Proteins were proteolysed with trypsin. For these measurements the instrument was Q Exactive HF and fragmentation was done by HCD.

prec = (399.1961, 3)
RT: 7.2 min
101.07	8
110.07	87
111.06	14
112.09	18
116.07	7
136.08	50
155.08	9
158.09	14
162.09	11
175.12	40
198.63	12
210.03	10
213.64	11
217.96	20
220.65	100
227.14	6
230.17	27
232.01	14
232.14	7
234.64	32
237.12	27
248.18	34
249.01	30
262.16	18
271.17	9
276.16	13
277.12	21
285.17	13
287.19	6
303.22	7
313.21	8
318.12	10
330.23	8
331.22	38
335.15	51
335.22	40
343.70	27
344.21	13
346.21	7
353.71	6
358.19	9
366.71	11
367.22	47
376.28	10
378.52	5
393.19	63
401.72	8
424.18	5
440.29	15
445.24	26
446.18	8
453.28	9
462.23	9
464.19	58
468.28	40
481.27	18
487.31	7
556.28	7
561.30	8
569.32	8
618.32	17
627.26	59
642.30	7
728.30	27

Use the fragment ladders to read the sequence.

The precursor has m/z 399.1961 and charge 3+, which gives a neutral mass of 1194.566 Da.

y series from the C-terminal end, starting value H2O + H+ (19.018):
y1 175.12: +156.10 = R
y2 335.15: +160.03 = C(+57.02)
y3 464.19: +129.04 = E
y4 627.26: +163.07 = Y
y5 728.30: +101.04 = T
End of the y ladder to MH+: 467.27 = a gap that fits H + T, after taking off the terminal +229.16 (order open)

b ions in order from the N-terminus, measured from a proton (1.007):
b1 331.22: +330.21 = T with the terminal +229.16
b2 468.28: +137.06 = H
b3 569.32: +101.04 = T

The peptide comes out as [TMT6plex]-THTYEC[Carbamidomethyl]R, calculated mass 1194.565 Da.

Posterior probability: 99%
Annotation: 110.07 -> imm(H) | 112.09 -> imm(R-NH3) | 136.08 -> imm(Y) | 158.09 -> y1-NH3+ | 175.12 -> y1+ | 230.17 -> tag ion | 234.64 -> b2++ | 276.16 -> b3-H2O++ | 285.17 -> b3++ | 303.22 -> a1+ | 318.12 -> y2-NH3+ | 331.22 -> b1+ | 335.15 -> y2+ | 393.19 -> p-H2O+++ | 424.18 -> y6-H2O++ | 440.29 -> a2+ | 446.18 -> y3-H2O+ | 464.19 -> y3+ | 468.28 -> b2+ | 569.32 -> b3+ | 627.26 -> y4+ | 728.30 -> y5+